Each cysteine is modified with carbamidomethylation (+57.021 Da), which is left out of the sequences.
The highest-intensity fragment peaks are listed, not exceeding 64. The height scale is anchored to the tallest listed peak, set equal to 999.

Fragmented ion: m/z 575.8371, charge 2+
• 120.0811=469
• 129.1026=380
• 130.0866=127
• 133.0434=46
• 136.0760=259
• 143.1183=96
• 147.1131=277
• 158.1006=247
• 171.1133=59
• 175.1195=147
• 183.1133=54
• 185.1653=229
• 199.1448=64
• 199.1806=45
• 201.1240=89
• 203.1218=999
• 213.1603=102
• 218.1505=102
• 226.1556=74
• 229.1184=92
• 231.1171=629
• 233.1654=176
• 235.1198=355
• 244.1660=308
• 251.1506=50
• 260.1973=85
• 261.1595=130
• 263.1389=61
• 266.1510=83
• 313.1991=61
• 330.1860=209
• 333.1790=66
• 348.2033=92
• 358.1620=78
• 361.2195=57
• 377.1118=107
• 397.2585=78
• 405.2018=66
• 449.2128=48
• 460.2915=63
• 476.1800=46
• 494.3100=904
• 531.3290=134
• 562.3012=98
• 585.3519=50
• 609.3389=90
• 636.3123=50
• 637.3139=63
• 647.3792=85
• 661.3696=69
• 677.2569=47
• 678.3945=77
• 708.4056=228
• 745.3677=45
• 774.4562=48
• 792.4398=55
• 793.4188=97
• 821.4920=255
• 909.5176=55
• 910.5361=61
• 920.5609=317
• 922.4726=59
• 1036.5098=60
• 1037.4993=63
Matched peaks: 147.1131 y1, 260.1973 y2, 397.2585 y3, 494.3100 y4, 609.3389 y5, 708.4056 y6, 821.4920 y7, 920.5609 y8, 231.1171 b2, 330.1860 b3, 129.1026 y1-H2O, 130.0866 y1-NH3, 203.1218 a2, 185.1653 int. VI-CO, 199.1448 int. VV, 213.1603 int. VI, 235.1198 int. PH, 251.1506 int. HI, 348.2033 int. PHI, 449.2128 int. VDPH
Proposed sequence: MVVIVDPHIK (confidence 99%)
Modified residues: none
Molecular formula: C53H91N13O13S
Error: +1.4 ppm
Precursor neutral mass: 1149.660 Da
Residues the ladder does not order: M1-V2

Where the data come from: The material is from Bombyx mori. The sample: material: whole animal; time: pupa, day 3 post-pupation; stage: pupa. Protein cleavage by trypsin. Spectra were acquired by HCD fragmentation; the instrument was Orbitrap Exploris 480.